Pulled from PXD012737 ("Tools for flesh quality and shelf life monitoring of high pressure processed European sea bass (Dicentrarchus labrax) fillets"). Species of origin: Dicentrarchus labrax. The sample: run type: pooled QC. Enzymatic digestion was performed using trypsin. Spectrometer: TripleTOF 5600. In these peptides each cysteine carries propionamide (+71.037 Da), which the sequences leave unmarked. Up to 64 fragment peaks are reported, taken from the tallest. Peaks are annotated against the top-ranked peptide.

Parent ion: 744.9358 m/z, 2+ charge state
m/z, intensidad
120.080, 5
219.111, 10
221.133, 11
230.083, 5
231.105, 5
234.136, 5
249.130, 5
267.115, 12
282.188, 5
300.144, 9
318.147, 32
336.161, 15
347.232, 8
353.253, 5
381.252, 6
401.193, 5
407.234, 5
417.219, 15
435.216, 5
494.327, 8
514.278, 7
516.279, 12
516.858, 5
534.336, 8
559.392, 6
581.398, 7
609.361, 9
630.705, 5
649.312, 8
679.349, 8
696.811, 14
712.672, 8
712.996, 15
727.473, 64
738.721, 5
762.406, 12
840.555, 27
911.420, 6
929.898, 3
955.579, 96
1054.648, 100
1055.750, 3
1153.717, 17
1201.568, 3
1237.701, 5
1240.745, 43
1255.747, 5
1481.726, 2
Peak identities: 347.23 y3 +LSK | 559.39 y5 +IV | 727.47 y7 +PA | 840.56 y8 +L | 955.58 y9 +D | 1054.65 y10 +V | 1153.72 y11 +V | 1240.75 y12 +S | 336.16 b3 +FTS | 435.22 b4 +V | 649.31 b6 +VD | 762.41 b7 +L | 1255.75 b12 | 318.15 b3-H2O | 417.22 b4-H2O | 516.28 b5-H2O | 1237.70 b12-H2O | 381.25 internal PAIV | 120.08 imm F
Match: FTSVVDLPAIVLSK (99%)
Modifications: none
Elemental formula: C70H117N15O20
Monoisotopic mass: 1487.8599 Da
Source protein: Nebulin (NEB, A0A8C4F3W3)
Protein positions: 3589-3602
Taxon: Dicentrarchus labrax
Residues the ladder does not order: F1-T2, P8-A9, I10-V11, S13-K14